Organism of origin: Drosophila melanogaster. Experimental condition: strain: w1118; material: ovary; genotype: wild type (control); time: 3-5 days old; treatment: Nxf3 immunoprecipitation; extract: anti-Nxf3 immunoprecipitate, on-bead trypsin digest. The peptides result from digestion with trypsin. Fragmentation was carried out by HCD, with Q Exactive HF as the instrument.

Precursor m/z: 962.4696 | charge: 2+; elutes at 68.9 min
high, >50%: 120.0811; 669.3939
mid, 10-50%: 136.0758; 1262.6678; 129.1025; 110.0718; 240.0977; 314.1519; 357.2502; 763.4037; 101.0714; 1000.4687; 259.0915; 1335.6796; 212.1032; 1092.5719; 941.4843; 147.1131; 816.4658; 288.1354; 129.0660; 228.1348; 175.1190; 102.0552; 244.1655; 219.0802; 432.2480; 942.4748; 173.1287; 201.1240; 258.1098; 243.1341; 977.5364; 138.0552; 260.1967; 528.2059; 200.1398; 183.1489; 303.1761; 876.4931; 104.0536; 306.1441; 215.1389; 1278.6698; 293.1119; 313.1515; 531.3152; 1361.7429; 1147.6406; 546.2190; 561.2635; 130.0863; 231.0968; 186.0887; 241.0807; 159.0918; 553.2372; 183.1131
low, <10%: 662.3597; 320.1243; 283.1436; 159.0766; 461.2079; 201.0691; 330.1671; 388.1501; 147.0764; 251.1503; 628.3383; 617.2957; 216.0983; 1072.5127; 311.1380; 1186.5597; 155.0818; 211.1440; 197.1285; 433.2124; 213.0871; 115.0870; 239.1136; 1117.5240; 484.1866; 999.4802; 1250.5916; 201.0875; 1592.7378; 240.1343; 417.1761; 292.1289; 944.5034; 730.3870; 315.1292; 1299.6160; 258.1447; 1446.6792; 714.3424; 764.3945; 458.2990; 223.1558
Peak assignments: immonium Q (101.07) | immonium E (102.06) | immonium M (104.05) | immonium F (120.08) | y1-H2O (129.10) | y1-NH3 (130.09) | y1 (147.11) | immonium W (159.09) | b2-H2O (201.07) | b2 (219.08) | y2 (260.20) | PNT internal (313.15) | b3-H2O (314.15) | EQG internal (315.13) | SIE internal (330.17) | y3 (357.25) | a4 (433.21) | y4 (458.30) | b4 (461.21) | y6 (669.39) | y7 (816.47) | y9 (1092.57) | y11 (1335.68)
Rank 1: MSIEQGWEFFPNTPIK
ID confidence: 99%
Modified residues: none; Monoisotopic mass: 1922.9237 Da; Bond coverage: 10 of 15; From protein: NADH dehydrogenase [ubiquinone] 1 alpha subcomplex subunit 11 (ND-B14.7, Q7JYH3); Observed mass: 1922.925 Da; Residues the ladder does not order: M1-S2, I3-E4, G6-W7, E8-F9, P11-N12